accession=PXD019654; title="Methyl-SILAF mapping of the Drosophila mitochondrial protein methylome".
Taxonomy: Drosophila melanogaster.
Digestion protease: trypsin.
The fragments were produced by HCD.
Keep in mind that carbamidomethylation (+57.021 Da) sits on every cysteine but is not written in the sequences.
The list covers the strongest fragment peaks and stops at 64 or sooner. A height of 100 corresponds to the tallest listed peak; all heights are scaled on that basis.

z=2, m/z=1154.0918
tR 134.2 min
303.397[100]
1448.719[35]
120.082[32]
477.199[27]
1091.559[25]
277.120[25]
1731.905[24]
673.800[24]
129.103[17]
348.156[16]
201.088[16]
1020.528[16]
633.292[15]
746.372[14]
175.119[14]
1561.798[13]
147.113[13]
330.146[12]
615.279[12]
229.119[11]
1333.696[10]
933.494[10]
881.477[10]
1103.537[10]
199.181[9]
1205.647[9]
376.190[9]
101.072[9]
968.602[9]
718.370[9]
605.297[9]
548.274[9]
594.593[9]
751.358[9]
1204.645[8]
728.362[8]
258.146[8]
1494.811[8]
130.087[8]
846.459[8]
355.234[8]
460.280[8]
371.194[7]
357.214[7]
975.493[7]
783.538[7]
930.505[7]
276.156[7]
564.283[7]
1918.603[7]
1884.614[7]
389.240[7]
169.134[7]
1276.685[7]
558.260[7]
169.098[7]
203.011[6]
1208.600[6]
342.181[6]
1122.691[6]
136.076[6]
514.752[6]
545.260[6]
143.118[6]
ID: EAFEVGLIDEIASSKEEALEK
Match confidence: 0.99
Other contenders: none
Formula: C101H163N23O38
Monoisotopic mass: 2306.1529 Da
Error: +7.0 ppm
Matched intensity: 57%
Backbone bonds with an ion: 18 of 20
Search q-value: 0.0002
Taxon: Drosophila melanogaster
Termini: one end was not made by the enzyme
Assignments: 147.113 [y1] | 276.156 [y2] | 389.240 [y3] | 460.280 [y4] | 718.370 [y6] | 846.459 [y7] | 933.494 [y8] | 1020.528 [y9] | 1091.559 [y10] | 1204.645 [y11] | 1333.696 [y12] | 1448.719 [y13] | 1561.798 [y14] | 1731.905 [y16] | 201.088 [b2] | 348.156 [b3] | 477.199 [b4] | 633.292 [b6] | 746.372 [b7] | 1103.537 [b10] | 129.103 [y1-H2O] | 130.087 [y1-NH3] | 258.146 [y2-H2O] | 330.146 [b3-H2O] | 558.260 [b5-H2O] | 615.279 [b6-H2O] | 728.362 [b7-H2O] | 605.297 [a6] | 229.119 [internal-EV] | 277.120 [internal-FE] | 376.190 [internal-FEV] | 120.082 [immonium F] | 1205.647 [y11 isotope]